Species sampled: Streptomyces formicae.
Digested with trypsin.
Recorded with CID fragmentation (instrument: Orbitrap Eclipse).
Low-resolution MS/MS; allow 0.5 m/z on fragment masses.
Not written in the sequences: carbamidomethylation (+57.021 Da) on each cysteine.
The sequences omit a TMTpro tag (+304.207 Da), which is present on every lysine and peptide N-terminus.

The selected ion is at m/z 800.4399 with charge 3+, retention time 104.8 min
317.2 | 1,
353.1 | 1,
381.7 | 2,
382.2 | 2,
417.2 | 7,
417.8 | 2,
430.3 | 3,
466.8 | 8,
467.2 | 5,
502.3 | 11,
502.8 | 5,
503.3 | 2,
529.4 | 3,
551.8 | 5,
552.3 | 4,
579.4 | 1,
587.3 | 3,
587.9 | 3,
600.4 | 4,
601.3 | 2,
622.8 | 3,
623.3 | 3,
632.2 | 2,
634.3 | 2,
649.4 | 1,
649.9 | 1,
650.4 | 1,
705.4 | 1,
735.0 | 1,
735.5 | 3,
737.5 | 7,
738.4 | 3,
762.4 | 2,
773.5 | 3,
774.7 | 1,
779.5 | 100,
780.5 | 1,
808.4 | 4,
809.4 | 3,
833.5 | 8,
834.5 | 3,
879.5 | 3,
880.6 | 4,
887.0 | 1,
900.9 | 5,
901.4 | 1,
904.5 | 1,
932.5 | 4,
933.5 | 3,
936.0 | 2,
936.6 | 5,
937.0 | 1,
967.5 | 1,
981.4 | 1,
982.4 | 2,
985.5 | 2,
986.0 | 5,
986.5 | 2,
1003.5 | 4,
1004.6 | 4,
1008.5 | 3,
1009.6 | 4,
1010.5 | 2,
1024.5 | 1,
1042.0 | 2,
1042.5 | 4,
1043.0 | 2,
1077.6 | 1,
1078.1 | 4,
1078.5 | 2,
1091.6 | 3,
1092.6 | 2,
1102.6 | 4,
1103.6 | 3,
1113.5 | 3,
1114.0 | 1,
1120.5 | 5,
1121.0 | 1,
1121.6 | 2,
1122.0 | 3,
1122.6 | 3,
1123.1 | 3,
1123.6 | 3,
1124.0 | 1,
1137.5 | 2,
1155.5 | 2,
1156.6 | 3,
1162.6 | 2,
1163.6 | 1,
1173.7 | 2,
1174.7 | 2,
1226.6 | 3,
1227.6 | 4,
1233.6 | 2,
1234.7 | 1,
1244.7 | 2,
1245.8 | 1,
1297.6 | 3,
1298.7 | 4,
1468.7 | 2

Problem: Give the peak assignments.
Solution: 430.3: y4; 529.4: y5 +V; 600.4: y6 +A; 737.5: y7 +H; 808.4: y8 +A; 879.5: y9 +A; 1008.5: y10 +E; 1226.6: y12 +AM(ox); 1297.6: y13 +A; 634.3: b3 +TEV; 762.4: b5 +AG; 833.5: b6 +A; 932.5: b7 +V; 466.8: b7^2; 1003.5: b8 +A; 502.3: b8^2; 1102.6: b9 +V; 1173.7: b10 +A; 1244.7: b11 +A; 936.0: b17^2; 601.3: y6 M+1; 738.4: y7 M+1; 834.5: b6 M+1; 933.5: b7 M+1; 1103.6: b9 M+1; 1174.7: b10 M+1; 1245.8: b11 M+1

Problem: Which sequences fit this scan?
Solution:
1. TEVAGAVAVAAM(ox)EAAHAVLAAR (confidence 99%)

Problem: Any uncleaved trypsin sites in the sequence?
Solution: None.